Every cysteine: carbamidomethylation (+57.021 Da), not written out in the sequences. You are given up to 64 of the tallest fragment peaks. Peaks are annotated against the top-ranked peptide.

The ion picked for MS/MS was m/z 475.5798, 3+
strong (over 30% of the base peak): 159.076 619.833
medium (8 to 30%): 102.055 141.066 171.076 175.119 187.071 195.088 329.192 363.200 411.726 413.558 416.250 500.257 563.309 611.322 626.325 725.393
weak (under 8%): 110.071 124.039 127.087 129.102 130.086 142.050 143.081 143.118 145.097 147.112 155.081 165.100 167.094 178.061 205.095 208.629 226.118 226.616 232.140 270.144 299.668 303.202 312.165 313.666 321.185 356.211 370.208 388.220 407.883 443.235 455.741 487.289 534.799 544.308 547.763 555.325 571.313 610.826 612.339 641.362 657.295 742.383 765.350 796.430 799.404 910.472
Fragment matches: 102.055: Imm-E, 127.087: internal PG-28, 143.081: internal P(ox)G-28, 155.081: internal PG, 159.076: a2, 165.100: y3^2+, 171.076: internal P(ox)G, 175.119: y1, 187.071: b2, 232.140: y2, 312.165: y3-17, 313.666: b6^2+, 329.192: y3, 413.558: y12^3+, 443.235: y4, 500.257: y5, 534.799: y10^2+, 563.309: y11^2+, 610.826: y12-18^2+, 611.322: y12-17^2+, 619.833: y12^2+, 626.325: b6, 742.383: y7, 799.404: y8
Interpretation: GEP(ox)GLRGEIGNPGR
Est. probability: 0.75
Neutral mass: 1423.718 Da

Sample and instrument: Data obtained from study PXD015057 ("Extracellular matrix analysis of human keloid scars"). Sample source (organism): Homo sapiens. Conditions of this sample: material: dermis (de-epithelialized skin); extract: 4 M guanidine hydrochloride (integral ECM fraction). Protease: trypsin. Note that the instrument was Q Exactive.